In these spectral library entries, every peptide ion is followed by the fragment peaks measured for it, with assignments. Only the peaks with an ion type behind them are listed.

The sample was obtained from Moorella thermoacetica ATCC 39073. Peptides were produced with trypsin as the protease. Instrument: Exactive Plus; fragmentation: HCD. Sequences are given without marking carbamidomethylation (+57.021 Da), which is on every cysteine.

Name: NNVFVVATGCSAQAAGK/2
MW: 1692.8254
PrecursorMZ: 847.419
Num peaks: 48
120.0807 4 imm(F)
129.1020 3 y1-H2O
130.0861 1 y1-NH3
147.1126 3 y1
186.1235 4 y2-H2O
201.0979 5 a2
204.1340 13 y2
211.0824 2 b2-H2O
212.0663 14 b2-NH3
214.1183 4 NV internal
219.1488 4 VF-CO internal
229.0929 93 b2
247.1436 8 VF internal
275.1709 10 y3
300.1661 8 a3
310.1502 4 b3-H2O
311.1345 13 b3-NH3
328.1610 100 b3
346.2093 19 y4
361.1864 6 NVF internal
390.1440 1 ATGC internal
447.2352 4 a4
457.2406 5 y5-NH3
458.2014 9 b4-NH3
460.2563 3 NVFV internal
474.2663 9 y5
475.2289 27 b4
545.3038 7 y6
557.2715 13 b5-NH3
574.2980 16 b5
632.3354 9 y7
656.3384 5 b6-NH3
673.3679 4 b6
727.3818 2 b7-NH3
744.4003 2 b7
775.3361 3 y8-NH3
792.3634 8 y8
849.3870 32 y9
932.4230 2 y10-H2O
950.4340 32 y10
1003.4623 5 y11-H2O
1021.4720 50 y11
1102.5270 4 y12-H2O
1120.5404 49 y12
1201.6029 2 y13-H2O
1219.6086 24 y13
1366.6763 31 y14
1465.7415 3 y15
P(correct): 99%